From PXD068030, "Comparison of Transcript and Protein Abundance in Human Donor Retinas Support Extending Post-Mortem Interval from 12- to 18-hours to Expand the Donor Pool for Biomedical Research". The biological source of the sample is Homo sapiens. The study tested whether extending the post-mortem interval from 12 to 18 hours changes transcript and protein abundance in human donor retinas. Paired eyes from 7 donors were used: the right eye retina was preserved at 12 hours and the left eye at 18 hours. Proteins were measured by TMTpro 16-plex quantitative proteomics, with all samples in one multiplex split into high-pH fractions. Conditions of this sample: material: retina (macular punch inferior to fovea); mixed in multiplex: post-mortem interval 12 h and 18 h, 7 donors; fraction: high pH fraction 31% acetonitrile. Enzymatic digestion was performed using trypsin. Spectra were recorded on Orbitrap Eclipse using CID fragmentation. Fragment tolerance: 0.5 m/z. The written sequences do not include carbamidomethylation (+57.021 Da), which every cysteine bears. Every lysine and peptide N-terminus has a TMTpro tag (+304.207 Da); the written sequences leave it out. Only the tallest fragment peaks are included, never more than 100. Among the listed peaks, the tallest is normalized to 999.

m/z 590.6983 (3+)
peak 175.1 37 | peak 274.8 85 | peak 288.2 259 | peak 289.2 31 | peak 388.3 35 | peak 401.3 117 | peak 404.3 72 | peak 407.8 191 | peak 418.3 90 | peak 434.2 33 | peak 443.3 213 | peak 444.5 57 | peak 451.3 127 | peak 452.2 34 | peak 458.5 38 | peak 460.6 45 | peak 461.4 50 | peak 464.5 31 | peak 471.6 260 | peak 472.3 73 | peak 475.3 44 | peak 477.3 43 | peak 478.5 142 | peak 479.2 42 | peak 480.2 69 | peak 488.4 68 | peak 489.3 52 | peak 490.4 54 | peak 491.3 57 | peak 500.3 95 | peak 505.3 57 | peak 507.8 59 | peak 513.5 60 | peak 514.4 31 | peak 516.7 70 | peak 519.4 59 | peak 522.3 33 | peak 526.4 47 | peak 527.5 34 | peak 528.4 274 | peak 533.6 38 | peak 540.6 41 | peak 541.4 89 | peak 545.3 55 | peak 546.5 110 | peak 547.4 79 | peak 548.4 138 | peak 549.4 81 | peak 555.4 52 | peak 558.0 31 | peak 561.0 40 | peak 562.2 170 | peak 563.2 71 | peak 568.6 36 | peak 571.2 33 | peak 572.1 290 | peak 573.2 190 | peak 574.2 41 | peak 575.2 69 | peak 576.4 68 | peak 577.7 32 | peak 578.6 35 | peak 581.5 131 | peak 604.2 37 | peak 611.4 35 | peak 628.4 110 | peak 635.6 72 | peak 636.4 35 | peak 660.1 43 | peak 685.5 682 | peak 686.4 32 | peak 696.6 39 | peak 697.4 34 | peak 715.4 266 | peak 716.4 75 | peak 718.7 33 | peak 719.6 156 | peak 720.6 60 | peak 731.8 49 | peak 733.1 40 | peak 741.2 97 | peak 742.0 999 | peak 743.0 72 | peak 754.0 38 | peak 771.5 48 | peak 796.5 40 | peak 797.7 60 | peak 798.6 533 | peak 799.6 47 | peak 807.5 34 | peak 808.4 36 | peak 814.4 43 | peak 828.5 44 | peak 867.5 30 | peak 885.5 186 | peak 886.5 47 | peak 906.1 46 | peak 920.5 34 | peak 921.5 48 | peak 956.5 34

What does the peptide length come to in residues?
Number of residues: 14.

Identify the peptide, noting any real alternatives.
* LPAEVAGLSQVLLR - 99%

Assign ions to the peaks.
175.1	y1+
288.2	y2+
401.3	y3+
500.3	y4+
628.4	y5+
828.5	y7+
443.3	y8++
956.5	y9+
418.3	b1+
814.4	b5+
407.8	b5++
471.6	b7++
572.1	b9++
685.5	b11++
742.0	b12++
798.6	b13++
528.4	y10++ or b8++
715.4	y6+ or b4+
885.5	y8+ or b6+

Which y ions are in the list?
y1, y2, y3, y4, y5, y7, y8 and y9.

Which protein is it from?
Protein O-mannosyl-transferase 2 (POMT2, Q9UKY4), residues 625 to 638.